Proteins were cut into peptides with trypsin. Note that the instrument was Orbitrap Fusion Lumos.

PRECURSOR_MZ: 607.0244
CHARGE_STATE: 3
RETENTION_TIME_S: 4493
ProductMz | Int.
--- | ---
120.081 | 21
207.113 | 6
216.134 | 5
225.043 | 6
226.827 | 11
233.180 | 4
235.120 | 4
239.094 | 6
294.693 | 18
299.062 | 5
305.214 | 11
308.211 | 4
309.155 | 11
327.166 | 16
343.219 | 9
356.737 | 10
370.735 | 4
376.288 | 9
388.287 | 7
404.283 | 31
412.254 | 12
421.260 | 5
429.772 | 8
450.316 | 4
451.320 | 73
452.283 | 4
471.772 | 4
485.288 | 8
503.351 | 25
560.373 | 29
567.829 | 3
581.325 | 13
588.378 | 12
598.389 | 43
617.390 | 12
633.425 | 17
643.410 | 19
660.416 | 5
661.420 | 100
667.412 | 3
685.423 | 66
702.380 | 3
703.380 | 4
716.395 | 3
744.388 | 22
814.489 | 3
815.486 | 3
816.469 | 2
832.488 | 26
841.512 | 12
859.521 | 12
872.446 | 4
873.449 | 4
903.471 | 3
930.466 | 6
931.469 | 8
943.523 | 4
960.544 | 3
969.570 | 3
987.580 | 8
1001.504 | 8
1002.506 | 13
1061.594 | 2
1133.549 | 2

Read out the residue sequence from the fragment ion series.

Precursor (3+) at m/z 607.0244: neutral mass 1818.051 Da.

Here is the y series, read from the C-terminus and starting from water plus a proton (19.018):
y1 451.320: +432.302 = K(+304.21)
y2 598.389: +147.069 = F
y3 685.423: +87.034 = S
y4 832.488: +147.065 = F
y5 960.544: +128.056 = Q
y6 1061.594: +101.050 = T
MH+ exceeds the last y ion by 757.46, corresponding to an unassigned stretch

b ions in order from the N-terminus, measured from a proton (1.007):
b1 404.283: +403.276 = V with the terminal +304.21
b2 503.351: +99.068 = V
b3 560.373: +57.022 = G
b4 661.420: +101.047 = T
b6 859.521: +198.101 = maybe P + T; order not shown
b7 987.580: +128.059 = Q

Joining the ladders at b 661.420 and y 1061.594: 97.05 = P

With a calculated mass of 1818.054 Da, [+304.2071]-VVGTPTQFSFK[+304.2071] is the matched peptide.

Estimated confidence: 0.99
Assignments: {"immonium F": 120.081, "cleaved tag": 305.214, "internal PTQ-H2O": 309.155, "internal PTQ": 327.166, "a1": 376.288, "b1": 404.283, "y1": 451.320, "y5-H2O++": 471.772, "b2": 503.351, "b3": 560.373, "y2": 598.389, "a4": 633.425, "b4-H2O": 643.410, "b4": 661.420, "y3-H2O": 667.412, "y3": 685.423, "y4": 832.488, "b6-H2O": 841.512, "b6": 859.521, "y5-NH3": 943.523, "y5": 960.544, "b7-H2O": 969.570, "b7": 987.580, "y6": 1061.594}
Further peaks fit a co-eluting peptide: [+304.2071]-FEYWAMPHK[+304.2071] (3+, m/z 606.33): b2 581.325, y2 588.378, b3 744.388, y4 816.469, b4 930.466, b5 1001.504